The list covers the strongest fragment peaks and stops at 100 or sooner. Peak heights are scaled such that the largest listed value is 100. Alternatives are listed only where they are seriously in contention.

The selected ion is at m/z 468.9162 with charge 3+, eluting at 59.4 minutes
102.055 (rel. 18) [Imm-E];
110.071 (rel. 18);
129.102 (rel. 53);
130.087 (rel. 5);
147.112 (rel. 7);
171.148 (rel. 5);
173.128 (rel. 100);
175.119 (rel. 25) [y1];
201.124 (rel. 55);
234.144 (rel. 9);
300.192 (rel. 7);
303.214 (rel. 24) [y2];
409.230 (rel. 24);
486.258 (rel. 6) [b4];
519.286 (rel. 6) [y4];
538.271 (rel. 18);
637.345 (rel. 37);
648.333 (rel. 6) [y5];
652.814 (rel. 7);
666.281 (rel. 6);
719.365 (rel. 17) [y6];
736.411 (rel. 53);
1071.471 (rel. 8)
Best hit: KIDEVTAETDKR
ID confidence: 0.99
Elemental formula: C58H101N17O23
Calculated mass: 1403.7256 Da
Intensity explained: 20%
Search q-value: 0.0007
Protein's organism: Caenorhabditis elegans
Measured neutral mass: 1403.727 Da
Residues the ladder does not order: K1-E4, V5-T6, T9-D10

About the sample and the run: The sample was taken from Caenorhabditis elegans. The study asks how C. elegans encodes a learned salt concentration, and seeks neuronal targets of the kinase PKC-1. Neuron-specific proteins were biotinylated by pan-neuronal TurboID and enriched with streptavidin. Total and phosphopeptide profiles were then compared between pkc-1 loss-of-function mutants and worms expressing gain-of-function pkc-1 pan-neuronally, in triplicate. Sample conditions: material: whole animals, neuronal proteins labelled by TurboID; genotype: pkc-1(nj3) loss of function; pan-neuronal TurboID; time: young adult; extract: streptavidin-enriched proteins, total peptides. The sample was digested using trypsin. The fragmentation method was HCD, and the measurements were made on Q Exactive HF.